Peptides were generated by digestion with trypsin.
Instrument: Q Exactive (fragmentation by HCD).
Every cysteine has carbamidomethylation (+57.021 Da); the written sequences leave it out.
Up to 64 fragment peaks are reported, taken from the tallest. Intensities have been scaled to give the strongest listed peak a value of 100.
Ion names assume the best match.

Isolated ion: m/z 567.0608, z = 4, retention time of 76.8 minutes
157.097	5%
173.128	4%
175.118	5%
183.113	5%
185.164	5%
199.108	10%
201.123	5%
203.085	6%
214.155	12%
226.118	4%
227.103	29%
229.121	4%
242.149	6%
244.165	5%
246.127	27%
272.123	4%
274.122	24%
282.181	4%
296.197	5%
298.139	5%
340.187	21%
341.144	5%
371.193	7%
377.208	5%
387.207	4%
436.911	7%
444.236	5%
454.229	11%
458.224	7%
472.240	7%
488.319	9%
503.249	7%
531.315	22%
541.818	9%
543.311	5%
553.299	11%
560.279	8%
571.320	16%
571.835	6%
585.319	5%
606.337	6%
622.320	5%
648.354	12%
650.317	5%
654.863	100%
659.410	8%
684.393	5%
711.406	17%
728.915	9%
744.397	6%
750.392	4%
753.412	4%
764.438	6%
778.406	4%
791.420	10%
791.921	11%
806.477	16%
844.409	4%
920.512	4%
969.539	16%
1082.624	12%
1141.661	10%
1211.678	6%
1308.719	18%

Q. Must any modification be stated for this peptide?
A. None.

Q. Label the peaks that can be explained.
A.
- y5, 531.315
- y6, 659.410
- y7, 806.477
- y8, 969.539
- y9, 1082.624
- y9++, 541.818
- y10, 1211.678
- y10++, 606.337
- y11, 1308.719
- y11++, 654.863
- y11+++, 436.911
- y12++, 711.406
- y13++, 791.420
- b2, 157.097
- b4, 371.193
- b5, 458.224
- b7, 684.393
- b6-H2O, 553.299
- internal SI-CO, 173.128
- internal SI-H2O, 183.113
- internal PE-CO, 199.108
- internal SI, 201.123
- internal PE, 227.103
- internal LC-CO, 246.127
- internal GVD, 272.123
- internal LC, 274.122
- internal LPE, 340.187
- internal ILC, 387.207
- internal PELY, 503.249
- internal PELYF, 650.317
- y13++ isotope, 791.921

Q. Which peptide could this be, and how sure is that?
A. VGVDSILCLPELYFKPSTVK (0.99)

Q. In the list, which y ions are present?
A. y5, y6, y7, y8, y9, y10, y11, y12 and y13.

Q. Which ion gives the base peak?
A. m/z 654.863 is identified as y11++, representing the last 11 residues (PELYFKPSTVK), charge 2+.

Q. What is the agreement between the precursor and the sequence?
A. The calculated value is m/z 567.0604, and the resulting error is +0.6 ppm.

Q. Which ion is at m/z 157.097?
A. m/z 157.097 corresponds to b2, i.e. the first 2 residues (VG), charge 1+.